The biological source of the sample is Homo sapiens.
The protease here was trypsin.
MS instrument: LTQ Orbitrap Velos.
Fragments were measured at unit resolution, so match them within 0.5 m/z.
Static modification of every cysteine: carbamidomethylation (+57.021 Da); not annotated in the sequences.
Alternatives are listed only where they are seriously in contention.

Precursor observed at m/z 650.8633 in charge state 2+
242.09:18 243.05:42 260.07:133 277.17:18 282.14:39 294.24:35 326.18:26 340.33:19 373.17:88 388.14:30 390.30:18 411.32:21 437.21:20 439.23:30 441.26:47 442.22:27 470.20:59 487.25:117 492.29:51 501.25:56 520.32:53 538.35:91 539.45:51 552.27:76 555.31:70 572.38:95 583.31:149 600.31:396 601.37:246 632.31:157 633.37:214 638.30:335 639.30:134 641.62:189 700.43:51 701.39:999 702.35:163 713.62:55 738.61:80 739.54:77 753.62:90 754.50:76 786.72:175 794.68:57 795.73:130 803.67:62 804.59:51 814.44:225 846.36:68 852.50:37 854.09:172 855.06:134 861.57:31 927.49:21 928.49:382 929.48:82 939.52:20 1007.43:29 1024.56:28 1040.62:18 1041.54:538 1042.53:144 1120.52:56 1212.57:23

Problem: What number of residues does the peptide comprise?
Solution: 10 amino acid residues.

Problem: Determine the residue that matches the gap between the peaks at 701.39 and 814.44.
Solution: Peak-to-peak difference 113.05; matches leucine or isoleucine (L/I), residue mass 113.08.

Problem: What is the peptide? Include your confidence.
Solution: VCLNLPYFLR(+6.02), probability 0.99

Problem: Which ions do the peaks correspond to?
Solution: 294.24 y2 | 441.26 y3 | 701.39 y5 | 814.44 y6 | 928.49 y7 | 1041.54 y8 | 260.07 b2 | 373.17 b3 | 487.25 b4 | 600.31 b5 | 1007.43 b8 | 1120.52 b9 | 277.17 y2-NH3 | 1024.56 y8-NH3 | 242.09 b2-H2O | 243.05 b2-NH3 | 470.20 b4-NH3 | 583.31 b5-NH3 | 641.62 parent-H2O++ | 702.35 y5 isotope | 929.48 y7 isotope | 1042.53 y8 isotope